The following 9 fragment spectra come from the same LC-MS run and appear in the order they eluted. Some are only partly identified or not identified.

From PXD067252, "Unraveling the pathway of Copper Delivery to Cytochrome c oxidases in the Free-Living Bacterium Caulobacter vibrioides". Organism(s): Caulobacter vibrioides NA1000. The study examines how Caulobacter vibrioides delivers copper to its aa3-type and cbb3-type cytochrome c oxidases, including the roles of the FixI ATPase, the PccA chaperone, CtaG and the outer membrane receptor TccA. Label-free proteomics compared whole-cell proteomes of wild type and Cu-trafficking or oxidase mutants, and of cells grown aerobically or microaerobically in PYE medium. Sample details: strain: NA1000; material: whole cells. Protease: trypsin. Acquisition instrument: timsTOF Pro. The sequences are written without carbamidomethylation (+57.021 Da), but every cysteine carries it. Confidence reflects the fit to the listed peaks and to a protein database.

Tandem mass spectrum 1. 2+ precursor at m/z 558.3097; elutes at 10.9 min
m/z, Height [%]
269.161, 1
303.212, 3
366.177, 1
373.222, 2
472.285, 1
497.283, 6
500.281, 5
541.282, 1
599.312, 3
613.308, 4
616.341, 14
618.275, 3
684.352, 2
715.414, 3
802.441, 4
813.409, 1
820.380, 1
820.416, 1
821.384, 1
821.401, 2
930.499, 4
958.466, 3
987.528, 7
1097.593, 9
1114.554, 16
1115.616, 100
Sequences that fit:
* KGGASVPSEKR | confident
PTMs: none
Peak assignments:
| m/z | ion |
|---|---|
| 1115.616 | prec |
| 616.341 | y_5 |
| 987.528 | y_10 |
| 500.281 | b_6 |
| 930.499 | y_9 |
| 802.441 | y_7 |
| 303.212 | y_2 |
| 715.414 | y_6 |
| 599.312 | y_5-NH3 |
| 472.285 | a_6 |
| 813.409 | b_9 |

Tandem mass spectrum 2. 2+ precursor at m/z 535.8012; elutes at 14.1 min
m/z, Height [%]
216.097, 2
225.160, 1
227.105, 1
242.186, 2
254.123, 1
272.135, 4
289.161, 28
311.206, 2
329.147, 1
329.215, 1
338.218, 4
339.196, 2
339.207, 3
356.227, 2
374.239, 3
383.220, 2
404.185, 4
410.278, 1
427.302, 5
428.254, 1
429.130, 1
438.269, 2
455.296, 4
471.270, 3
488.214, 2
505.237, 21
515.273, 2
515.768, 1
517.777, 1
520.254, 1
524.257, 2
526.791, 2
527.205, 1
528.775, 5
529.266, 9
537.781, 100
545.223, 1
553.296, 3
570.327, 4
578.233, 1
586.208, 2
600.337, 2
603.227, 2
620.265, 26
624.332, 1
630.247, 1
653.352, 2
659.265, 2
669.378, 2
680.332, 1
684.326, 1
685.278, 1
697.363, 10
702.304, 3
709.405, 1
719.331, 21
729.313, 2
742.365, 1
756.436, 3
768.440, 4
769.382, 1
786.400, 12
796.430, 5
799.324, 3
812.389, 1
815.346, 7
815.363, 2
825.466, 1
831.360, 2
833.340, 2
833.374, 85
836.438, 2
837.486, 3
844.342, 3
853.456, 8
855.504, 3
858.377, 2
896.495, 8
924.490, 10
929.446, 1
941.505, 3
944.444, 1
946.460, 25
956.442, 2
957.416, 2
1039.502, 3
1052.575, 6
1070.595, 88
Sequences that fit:
* SQVRPEVGAK | probable
PTMs: none
Peak assignments:
| m/z | ion |
|---|---|
| 1070.595 | prec |
| 924.490 | b_9 |
| 697.363 | b_6 |
| 896.495 | a_9 |
| 853.456 | b_8 |
| 796.430 | b_7 |
| 768.440 | a_7 |
| 374.239 | y_4 |
| 471.270 | b_4 |
| 855.504 | y_8 |
| 756.436 | y_7 |
| 837.486 | y_8-H2O |
| 356.227 | y_4-H2O |
| 216.097 | b_2 |
| 600.337 | y_6 |
| 526.791 | prec-H2O²⁺ |
| 680.332 | b_6-NH3 |
| 428.254 | y_8²⁺ |

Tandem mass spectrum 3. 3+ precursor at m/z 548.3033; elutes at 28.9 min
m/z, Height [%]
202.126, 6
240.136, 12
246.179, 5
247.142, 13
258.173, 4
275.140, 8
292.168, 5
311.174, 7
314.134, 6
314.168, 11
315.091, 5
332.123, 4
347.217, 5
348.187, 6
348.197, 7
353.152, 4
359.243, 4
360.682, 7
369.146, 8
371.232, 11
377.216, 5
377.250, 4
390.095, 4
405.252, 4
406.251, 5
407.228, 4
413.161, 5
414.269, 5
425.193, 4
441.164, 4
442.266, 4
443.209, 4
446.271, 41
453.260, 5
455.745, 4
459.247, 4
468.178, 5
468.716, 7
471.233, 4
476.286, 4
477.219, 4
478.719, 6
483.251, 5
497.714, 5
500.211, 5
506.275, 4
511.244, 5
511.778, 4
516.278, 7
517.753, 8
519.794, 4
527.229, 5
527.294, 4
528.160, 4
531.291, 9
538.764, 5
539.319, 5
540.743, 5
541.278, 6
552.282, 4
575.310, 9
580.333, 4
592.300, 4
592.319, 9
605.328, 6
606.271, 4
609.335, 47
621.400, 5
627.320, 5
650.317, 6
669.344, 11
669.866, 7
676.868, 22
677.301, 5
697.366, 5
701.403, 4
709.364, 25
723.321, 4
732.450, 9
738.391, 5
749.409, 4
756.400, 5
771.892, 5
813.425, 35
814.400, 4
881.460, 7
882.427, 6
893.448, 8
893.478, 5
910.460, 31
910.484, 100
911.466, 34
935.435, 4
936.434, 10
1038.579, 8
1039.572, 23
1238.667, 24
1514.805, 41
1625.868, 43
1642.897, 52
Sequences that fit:
* KYLAEKPGFYSAIR | confident
PTMs: none
Peak assignments:
| m/z | ion |
|---|---|
| 910.484 | y_8 |
| 1642.897 | prec |
| 609.335 | y_5 |
| 1514.805 | y_13 |
| 446.271 | y_4 |
| 813.425 | y_7 |
| 1238.667 | y_11 |
| 669.344 | b_12-H2O²⁺ |
| 575.310 | y_10-H2O²⁺ |
| 275.140 | b_2-NH3 |
| 1038.579 | y_9 |
| 893.448 | y_8-NH3 |
| 605.328 | b_5 |
| 756.400 | y_6 |
| 292.168 | b_2 |
| 738.391 | y_6-H2O |
| 455.745 | y_8²⁺ |
| 407.228 | b_7-NH3²⁺ |
| 519.794 | y_9²⁺ |
| 592.300 | y_5-NH3 |
| 377.250 | a_3 |
| 359.243 | y_3 |
| 442.266 | internal-LAEK |
| 476.286 | b_4 |
| 405.252 | b_3 |

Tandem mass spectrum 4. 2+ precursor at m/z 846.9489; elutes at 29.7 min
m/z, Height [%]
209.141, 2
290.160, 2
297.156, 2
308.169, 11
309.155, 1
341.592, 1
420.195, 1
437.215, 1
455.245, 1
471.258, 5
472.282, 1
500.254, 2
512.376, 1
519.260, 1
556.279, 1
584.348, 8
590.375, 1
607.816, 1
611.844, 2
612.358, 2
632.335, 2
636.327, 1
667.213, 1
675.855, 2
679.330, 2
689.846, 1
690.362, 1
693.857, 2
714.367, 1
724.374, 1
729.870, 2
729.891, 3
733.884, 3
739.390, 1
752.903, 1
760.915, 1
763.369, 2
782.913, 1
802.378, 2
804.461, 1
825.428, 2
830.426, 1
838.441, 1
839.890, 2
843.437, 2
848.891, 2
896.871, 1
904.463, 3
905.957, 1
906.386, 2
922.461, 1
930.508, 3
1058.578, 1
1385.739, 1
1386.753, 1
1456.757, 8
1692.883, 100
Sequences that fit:
* HVAPTEQGAAFLPQAR | probable
PTMs: none
Peak assignments:
| m/z | ion |
|---|---|
| 1692.883 | prec |
| 308.169 | b_3 |
| 1456.757 | y_14 |
| 584.348 | y_5 |
| 471.258 | y_4 |
| 930.508 | y_9 |
| 297.156 | internal-PQA |
| 802.378 | b_8-H2O |
| 763.369 | b_7 |
| 290.160 | b_3-H2O |
| 209.141 | a_2 |
| 724.374 | b_14²⁺ |
| 838.441 | prec-NH3²⁺ |
| 1386.753 | y_13 isotope |
| 1058.578 | y_10 |
| 437.215 | b_9-H2O²⁺ |
| 1385.739 | y_13 |
| 636.327 | y_12-NH3²⁺ |

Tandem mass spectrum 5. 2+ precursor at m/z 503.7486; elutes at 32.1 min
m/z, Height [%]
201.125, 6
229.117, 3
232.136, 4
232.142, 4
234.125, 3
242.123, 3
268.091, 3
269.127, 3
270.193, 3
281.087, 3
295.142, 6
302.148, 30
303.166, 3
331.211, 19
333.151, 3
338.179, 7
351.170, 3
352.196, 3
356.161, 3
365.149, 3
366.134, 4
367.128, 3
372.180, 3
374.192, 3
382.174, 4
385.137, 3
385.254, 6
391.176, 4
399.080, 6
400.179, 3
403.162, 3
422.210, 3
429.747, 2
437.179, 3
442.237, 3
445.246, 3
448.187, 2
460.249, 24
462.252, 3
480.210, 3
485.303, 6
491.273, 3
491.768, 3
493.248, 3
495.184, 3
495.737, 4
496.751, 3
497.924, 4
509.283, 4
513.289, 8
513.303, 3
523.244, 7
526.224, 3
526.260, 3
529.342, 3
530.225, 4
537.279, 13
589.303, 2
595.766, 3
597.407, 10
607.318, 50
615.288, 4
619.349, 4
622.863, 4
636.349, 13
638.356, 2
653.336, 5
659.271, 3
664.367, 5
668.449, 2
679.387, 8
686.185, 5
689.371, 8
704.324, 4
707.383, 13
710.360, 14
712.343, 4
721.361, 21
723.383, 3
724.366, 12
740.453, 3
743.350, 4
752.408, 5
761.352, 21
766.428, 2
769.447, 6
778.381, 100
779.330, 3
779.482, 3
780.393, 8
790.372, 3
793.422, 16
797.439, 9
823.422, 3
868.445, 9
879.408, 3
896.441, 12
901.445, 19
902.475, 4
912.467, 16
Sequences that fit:
* DLGNFEVGR | confident
PTMs: none
Peak assignments:
| m/z | ion |
|---|---|
| 778.381 | y_7 |
| 607.318 | y_5 |
| 460.249 | y_4 |
| 761.352 | y_7-NH3 |
| 721.361 | y_6 |
| 331.211 | y_3 |
| 201.125 | a_2 |
| 232.142 | y_2 |
| 382.174 | b_4-H2O |
| 530.225 | b_5-NH3 |
| 704.324 | y_6-NH3 |
| 229.117 | b_2 |
| 442.237 | y_4-H2O |
| 400.179 | b_4 |
| 659.271 | b_6-NH3 |
| 589.303 | y_5-H2O |

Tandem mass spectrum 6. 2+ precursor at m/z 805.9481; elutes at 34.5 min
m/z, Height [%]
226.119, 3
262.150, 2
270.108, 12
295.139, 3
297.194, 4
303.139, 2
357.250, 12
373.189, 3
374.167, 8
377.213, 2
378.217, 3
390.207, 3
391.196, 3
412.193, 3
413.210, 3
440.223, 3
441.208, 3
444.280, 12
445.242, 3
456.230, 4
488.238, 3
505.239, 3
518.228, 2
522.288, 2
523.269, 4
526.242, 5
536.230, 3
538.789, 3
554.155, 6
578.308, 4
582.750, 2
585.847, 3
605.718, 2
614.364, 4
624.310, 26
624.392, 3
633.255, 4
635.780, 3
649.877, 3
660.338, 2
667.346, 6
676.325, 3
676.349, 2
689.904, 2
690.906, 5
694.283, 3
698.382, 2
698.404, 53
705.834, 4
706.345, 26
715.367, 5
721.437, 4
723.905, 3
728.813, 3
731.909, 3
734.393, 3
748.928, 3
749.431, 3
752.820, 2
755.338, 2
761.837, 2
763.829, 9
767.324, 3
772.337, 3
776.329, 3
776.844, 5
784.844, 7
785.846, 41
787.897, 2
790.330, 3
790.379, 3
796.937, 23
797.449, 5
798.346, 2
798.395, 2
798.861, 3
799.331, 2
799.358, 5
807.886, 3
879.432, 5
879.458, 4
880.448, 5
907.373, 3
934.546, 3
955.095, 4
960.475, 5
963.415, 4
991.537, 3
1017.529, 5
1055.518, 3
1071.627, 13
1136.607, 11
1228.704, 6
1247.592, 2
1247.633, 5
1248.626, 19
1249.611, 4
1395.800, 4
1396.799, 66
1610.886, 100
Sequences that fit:
* NTPAGVHTLYISPLK | confident
PTMs: none
Peak assignments:
| m/z | ion |
|---|---|
| 1610.886 | prec |
| 698.404 | y_13²⁺ |
| 796.937 | prec-H2O²⁺ |
| 1071.627 | y_9 |
| 444.280 | y_4 |
| 357.250 | y_3 |
| 667.346 | b_13-H2O²⁺ |
| 1395.800 | y_13 |
| 614.364 | y_11²⁺ |
| 295.139 | b_3-H2O |
| 749.431 | y_14²⁺ isotope |
| 226.119 | internal-PAG |
| 748.928 | y_14²⁺ |
| 649.877 | y_12²⁺ |
| 585.847 | y_10²⁺ |
| 441.208 | b_5 |
| 676.349 | b_13²⁺ |

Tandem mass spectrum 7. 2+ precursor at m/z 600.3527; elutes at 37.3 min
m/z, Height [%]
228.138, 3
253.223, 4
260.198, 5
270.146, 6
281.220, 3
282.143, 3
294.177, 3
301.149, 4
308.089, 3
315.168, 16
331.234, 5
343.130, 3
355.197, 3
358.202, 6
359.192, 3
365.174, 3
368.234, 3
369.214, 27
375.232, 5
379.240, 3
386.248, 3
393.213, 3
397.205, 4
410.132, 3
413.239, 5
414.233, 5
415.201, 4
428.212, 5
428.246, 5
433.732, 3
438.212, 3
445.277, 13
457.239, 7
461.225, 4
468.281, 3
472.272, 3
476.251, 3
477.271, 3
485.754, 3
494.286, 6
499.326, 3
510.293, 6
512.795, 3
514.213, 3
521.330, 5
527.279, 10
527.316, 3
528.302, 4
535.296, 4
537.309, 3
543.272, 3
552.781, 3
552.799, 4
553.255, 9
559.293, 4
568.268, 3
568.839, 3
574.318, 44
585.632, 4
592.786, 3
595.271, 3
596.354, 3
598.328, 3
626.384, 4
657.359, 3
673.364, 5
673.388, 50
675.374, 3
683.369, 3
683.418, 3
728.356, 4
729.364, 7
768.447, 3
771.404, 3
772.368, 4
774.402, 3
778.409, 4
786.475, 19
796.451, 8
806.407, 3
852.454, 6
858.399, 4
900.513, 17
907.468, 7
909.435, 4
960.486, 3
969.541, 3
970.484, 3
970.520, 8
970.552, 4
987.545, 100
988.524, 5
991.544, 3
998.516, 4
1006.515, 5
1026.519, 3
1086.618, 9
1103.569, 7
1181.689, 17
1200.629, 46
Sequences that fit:
* LVSNLVENALK | confident
PTMs: none
Peak assignments:
| m/z | ion |
|---|---|
| 987.545 | y_9 |
| 673.388 | y_6 |
| 574.318 | y_5 |
| 786.475 | y_7 |
| 900.513 | y_8 |
| 315.168 | internal-SNL |
| 445.277 | y_4 |
| 1086.618 | y_10 |
| 970.520 | y_9-NH3 |
| 852.454 | b_8-NH3 |
| 494.286 | y_9²⁺ |
| 510.293 | b_5-NH3 |
| 260.198 | y_2 |
| 428.246 | y_4-NH3 |
| 414.233 | b_4 |
| 428.212 | internal-ENAL |
| 331.234 | y_3 |
| 301.149 | internal-VSN |
| 397.205 | b_4-NH3 |
| 970.552 | y_9-H2O isotope |
| 626.384 | b_6 |
| 535.296 | y_10-NH3²⁺ |
| 969.541 | y_9-H2O |
| 768.447 | y_7-H2O |
| 527.316 | b_5 |
| 499.326 | a_5 |

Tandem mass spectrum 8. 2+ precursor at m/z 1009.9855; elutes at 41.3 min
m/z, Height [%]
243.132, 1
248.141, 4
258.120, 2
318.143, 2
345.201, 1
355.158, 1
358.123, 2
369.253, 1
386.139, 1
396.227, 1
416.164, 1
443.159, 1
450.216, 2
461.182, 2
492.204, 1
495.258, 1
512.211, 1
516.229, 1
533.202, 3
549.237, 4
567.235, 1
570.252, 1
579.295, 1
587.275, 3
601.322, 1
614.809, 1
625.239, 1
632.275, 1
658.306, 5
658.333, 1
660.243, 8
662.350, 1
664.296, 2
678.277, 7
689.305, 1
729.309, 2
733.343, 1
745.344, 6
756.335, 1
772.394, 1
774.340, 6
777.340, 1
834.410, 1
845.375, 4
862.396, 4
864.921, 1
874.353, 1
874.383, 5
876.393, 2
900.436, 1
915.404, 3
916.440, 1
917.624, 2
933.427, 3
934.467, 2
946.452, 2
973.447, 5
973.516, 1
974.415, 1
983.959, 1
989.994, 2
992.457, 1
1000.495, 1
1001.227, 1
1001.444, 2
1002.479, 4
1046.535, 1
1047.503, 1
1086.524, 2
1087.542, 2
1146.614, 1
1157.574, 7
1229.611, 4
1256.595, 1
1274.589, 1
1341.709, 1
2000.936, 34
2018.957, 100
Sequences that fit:
* QFSDAELAAIVESAHSMGR | confident
PTMs: none
Peak assignments:
| m/z | ion |
|---|---|
| 2018.957 | prec |
| 1157.574 | y_11 |
| 678.277 | b_6 |
| 745.344 | y_7 |
| 774.340 | b_7-NH3 |
| 874.383 | y_8 |
| 973.447 | y_9 |
| 658.306 | y_6 |
| 845.375 | b_8-NH3 |
| 862.396 | b_8 |
| 248.141 | a_2 |
| 549.237 | b_5 |
| 933.427 | b_9 |
| 587.275 | y_5 |
| 915.404 | b_9-H2O |
| 450.216 | y_4 |
| 258.120 | b_2-H2O |
| 1086.524 | y_10 |
| 1341.709 | y_13 |
| 579.295 | y_11²⁺ |
| 369.253 | internal-LAAI |
| 1256.595 | b_12-H2O |
| 1046.535 | b_10 |
| 570.252 | y_5-NH3 |
| 614.809 | y_12²⁺ |
| 662.350 | y_13-H2O²⁺ |

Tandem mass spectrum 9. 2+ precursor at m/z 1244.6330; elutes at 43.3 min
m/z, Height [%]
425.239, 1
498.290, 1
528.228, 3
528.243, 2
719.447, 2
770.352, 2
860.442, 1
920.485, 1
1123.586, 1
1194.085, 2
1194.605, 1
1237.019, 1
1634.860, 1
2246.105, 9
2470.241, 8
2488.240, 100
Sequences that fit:
* EIPDTVDPDGAYYPHVALFAGLK | possible
Peak assignments:
| m/z | ion |
|---|---|
| 2488.240 | prec |
| 2246.105 | y_21 |
| 770.352 | b_7 |
| 719.447 | y_7 |